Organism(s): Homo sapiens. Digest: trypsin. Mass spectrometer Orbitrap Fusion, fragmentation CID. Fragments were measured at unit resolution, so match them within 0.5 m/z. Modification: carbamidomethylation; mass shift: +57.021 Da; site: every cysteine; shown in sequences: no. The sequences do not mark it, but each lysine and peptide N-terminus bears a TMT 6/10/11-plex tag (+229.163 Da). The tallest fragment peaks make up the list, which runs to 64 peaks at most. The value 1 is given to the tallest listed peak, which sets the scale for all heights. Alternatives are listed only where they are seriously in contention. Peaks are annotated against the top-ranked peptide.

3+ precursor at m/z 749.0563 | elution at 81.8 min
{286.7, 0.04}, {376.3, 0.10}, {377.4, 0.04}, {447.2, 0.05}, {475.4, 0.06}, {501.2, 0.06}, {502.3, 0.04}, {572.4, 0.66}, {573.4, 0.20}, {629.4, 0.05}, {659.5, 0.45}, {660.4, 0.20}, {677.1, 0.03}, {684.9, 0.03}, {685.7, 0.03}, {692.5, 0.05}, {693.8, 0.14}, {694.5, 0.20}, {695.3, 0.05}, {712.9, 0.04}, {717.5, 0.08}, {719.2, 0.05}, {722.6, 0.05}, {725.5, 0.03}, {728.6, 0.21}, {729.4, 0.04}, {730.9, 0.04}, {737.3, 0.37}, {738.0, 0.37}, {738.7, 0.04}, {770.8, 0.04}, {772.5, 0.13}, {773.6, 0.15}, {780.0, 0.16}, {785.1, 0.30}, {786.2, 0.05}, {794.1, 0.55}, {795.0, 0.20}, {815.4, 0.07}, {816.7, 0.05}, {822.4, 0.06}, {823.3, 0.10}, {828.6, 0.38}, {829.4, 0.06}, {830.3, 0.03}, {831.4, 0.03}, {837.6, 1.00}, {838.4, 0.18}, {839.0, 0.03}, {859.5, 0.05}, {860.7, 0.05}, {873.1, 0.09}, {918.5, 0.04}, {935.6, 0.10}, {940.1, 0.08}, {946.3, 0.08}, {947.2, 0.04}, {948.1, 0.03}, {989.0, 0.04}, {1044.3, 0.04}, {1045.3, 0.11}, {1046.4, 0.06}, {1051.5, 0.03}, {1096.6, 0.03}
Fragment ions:
837.6,b_13^2+
572.4,y_3
794.1,b_12^2+
659.5,y_4
828.6,b_13-H2O^2+
737.3,b_11^2+
785.1,b_12-H2O^2+
728.6,b_11-H2O^2+
573.4,y_3 13C
660.4,y_4 13C
693.8,b_10^2+
772.5,y_5
376.3,y_1
935.6,b_15^2+
873.1,y_14^2+
501.2,b_2
475.4,y_2
822.4,b_5
859.5,y_6
629.4,b_9^2+
1051.5,b_7-H2O
Sequence: RDYTGCSTSESLSPVK (prob. 0.99)
PTMs: only the fixed ones
Molecular formula: C89[13C]8H159N23[15N]2O33S
Calculated mass: 2244.1462 Da
Precursor mass error: +0.4 ppm
Intensity explained: 63%
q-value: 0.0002
Protein match: Myelin protein zero-like protein 1 (MPZL1, O95297)
Residues: 198-213
Measured neutral mass: 2244.147 Da
Stretches of unproven order: R1-D2, Y3-G5, C6-S9